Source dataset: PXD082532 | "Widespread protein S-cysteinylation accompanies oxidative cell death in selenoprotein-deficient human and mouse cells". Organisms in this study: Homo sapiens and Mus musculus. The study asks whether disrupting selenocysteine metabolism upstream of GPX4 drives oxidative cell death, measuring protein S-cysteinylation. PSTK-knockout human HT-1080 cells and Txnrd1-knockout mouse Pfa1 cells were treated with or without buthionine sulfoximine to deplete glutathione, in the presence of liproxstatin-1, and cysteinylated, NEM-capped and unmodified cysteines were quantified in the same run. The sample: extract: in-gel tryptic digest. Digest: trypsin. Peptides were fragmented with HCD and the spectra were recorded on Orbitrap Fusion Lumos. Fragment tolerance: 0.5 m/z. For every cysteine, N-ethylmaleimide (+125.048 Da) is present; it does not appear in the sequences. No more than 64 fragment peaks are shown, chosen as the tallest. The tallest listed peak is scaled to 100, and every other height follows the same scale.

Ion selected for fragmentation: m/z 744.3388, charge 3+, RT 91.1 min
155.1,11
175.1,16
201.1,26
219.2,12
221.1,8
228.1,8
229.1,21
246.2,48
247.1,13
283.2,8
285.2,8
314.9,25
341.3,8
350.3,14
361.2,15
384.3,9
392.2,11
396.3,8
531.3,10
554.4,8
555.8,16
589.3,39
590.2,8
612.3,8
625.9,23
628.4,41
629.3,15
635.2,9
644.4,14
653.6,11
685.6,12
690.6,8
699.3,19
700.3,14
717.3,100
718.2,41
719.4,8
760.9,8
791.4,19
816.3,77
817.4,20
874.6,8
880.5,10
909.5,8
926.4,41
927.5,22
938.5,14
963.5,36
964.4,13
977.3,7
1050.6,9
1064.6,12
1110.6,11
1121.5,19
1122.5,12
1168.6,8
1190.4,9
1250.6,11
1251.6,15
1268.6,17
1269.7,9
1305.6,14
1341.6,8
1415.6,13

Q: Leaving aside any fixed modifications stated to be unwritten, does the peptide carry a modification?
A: No, none.

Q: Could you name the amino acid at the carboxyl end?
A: That is arginine (R).

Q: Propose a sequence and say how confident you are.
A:
1. GPQLFHMDPSGTFVQCDAR: 99%

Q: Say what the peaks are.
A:
175.1,y1
246.2,y2
361.2,y3
589.3,y4
717.3,y5
816.3,y6
963.5,y7
1064.6,y8
1121.5,y9
1305.6,y11
653.6,y11^2
155.1,b2
283.2,b3
396.3,b4
926.4,b8
1110.6,b10
555.8,b10^2
1268.6,b12
635.2,b12^2
1415.6,b13
228.1,y2-18
229.1,y2-17
625.9,b12-18^2
644.4,y11-18^2 or y16-18^3
699.3,y5-18 or b13-18^2
909.5,y15-18^2 or b8-17
590.2,y4 13C
718.2,y5 13C
817.4,y6 13C
927.5,b8 13C
964.4,y7 13C
1122.5,y9 13C
1269.7,b12 13C

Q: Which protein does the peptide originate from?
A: Proteasome subunit alpha type-5 (PSMA5, P28066, Homo sapiens), residues 150 to 168; number of other genes with the same peptide: 1.

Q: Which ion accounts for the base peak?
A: The signal at m/z 717.3 corresponds to y5, namely the last 5 residues (QCDAR), charge 1+.